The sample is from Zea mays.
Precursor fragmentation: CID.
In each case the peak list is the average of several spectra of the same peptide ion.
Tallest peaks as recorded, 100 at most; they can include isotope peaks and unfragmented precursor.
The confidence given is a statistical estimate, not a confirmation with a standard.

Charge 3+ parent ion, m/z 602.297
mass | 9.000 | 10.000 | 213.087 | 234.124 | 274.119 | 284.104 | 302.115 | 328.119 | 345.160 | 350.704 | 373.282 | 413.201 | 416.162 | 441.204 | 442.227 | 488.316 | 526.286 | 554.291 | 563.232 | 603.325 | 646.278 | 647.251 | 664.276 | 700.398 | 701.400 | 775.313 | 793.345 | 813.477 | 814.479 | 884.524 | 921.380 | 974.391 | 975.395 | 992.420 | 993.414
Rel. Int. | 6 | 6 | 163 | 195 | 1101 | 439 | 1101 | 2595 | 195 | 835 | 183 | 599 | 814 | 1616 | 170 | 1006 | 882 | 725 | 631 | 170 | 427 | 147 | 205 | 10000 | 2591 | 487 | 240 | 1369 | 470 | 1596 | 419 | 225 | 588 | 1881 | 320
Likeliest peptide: DWNFTEQALPDDLIK
Assignment confidence: almost certain
Runners-up: none
PTMs: none; Molecular formula: C82H121N19O27; Calculated mass: 1803.8679 Da; Bonds covered: 10 of 14
Peaks accounted for:
213.087 internal-PD
274.119 a2+
284.104 b2-H2O+
302.115 b2+
328.119 internal-PDD
350.704 y6++
373.282 y3+
416.162 b3+
441.204 internal-LPDD
488.316 y4+
554.291 internal-PDDLI
563.232 b4+
646.278 b5-H2O+
647.251 b5-NH3+
664.276 b5+
700.398 y6+
701.400 y6+ M+1
775.313 b6-H2O+
793.345 b6+
813.477 y7+
814.479 y7+ M+1
884.524 y8+
921.380 b7+
974.391 b8-H2O+
975.395 b8-NH3+
992.420 b8+
993.414 b8+ M+1